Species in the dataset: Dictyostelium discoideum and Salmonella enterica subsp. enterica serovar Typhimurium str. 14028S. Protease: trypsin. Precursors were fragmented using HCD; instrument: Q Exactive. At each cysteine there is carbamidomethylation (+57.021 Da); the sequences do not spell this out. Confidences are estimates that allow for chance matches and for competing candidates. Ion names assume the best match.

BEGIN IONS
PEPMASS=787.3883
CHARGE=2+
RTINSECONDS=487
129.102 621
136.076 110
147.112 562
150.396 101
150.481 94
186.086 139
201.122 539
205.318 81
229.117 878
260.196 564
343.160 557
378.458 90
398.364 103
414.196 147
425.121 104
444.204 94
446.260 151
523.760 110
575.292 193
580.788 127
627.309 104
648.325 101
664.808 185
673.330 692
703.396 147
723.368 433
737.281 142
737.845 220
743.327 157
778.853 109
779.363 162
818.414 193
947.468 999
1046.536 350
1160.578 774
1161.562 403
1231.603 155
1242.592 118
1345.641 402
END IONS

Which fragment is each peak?
147.11 = y(1) | 260.20 = y(2) | 446.26 = y(4) | 703.40 = y(6) | 818.41 = y(7) | 947.47 = y(8) | 1046.54 = y(9) | 1160.58 = y(10) | 580.79 = y(10)++ | 1231.60 = y(11) | 1345.64 = y(12) | 673.33 = y(12)++ | 737.85 = y(13)++ | 229.12 = b(2) | 343.16 = b(3) | 414.20 = b(4) | 627.31 = b(6) | 129.10 = y(1)-H2O | 664.81 = y(12)-NH3++ | 201.12 = a(2) | 186.09 = NA internal | 444.20 = KEGE internal

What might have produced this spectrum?
VENANVEDKEGEIK (0.99)

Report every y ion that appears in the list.
y1, y2, y4, y6, y7, y8, y9, y10, y11, y12 and y13.